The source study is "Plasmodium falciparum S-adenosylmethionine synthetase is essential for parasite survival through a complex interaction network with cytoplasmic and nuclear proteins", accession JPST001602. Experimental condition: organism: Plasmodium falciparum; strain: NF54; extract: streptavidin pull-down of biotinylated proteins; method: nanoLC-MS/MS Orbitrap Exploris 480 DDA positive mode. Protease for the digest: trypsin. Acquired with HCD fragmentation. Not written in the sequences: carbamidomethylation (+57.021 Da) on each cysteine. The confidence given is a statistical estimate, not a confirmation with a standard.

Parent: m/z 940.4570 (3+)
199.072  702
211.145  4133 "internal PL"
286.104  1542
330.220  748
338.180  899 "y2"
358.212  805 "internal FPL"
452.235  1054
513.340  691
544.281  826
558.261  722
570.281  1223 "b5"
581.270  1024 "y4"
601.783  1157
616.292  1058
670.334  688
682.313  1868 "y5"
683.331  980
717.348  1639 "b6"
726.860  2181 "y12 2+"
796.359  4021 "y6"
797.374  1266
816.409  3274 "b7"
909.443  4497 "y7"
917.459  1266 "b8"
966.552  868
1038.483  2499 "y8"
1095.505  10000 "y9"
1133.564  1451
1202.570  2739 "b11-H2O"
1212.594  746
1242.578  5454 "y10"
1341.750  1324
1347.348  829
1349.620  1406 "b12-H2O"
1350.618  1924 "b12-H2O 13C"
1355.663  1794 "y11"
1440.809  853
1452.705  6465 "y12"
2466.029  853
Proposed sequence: TPLEEFVTSESFPLFGEINTENYR
Posterior probability: 99%
Modified residues: none
Error: +5.5 ppm
Bond coverage: 14 of 23
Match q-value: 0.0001